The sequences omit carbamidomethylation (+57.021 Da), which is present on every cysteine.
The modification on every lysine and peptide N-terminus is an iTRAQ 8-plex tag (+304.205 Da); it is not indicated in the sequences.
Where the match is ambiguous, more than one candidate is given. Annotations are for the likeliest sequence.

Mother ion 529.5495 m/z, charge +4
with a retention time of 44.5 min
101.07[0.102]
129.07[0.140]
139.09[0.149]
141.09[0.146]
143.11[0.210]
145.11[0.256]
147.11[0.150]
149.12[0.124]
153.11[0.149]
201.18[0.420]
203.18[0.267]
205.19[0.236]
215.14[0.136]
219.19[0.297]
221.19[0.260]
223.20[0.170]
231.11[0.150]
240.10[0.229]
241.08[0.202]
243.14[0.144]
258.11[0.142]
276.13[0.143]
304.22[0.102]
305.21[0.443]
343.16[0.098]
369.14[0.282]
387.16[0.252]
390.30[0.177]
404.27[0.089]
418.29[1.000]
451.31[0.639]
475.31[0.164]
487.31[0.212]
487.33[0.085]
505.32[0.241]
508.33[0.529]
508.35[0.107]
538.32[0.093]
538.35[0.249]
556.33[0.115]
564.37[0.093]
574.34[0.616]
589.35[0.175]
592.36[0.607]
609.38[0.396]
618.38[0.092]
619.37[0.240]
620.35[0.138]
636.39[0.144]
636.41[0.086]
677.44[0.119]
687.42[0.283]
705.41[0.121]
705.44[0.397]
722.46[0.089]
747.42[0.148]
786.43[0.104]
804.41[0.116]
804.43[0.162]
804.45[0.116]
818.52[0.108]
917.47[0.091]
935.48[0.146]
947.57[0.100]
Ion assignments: 451.31 y1, 508.33 y2, 636.41 y3, 418.29 b1, 505.32 b2, 592.36 b3, 705.44 b4, 818.52 b5, 947.57 b6, 618.38 y3-H2O, 619.37 y3-NH3, 747.42 y4-NH3, 487.31 b2-H2O, 574.34 b3-H2O, 687.42 b4-H2O, 390.30 a1, 564.37 a3, 677.44 a4, 305.21 cleaved tag
Best hit: ISSLLEEQFQQGK 99%
Modifications: only the fixed ones
Calculated mass: 2114.1833 Da
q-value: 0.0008
Organism: Felis catus
Measured neutral mass: 2114.169 Da
Stretches of unproven order: E7-Q10

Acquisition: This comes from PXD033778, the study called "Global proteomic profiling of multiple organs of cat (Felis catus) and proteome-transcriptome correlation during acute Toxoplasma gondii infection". Taxonomy: Felis catus. Protease: trypsin. The instrument was TripleTOF 5600.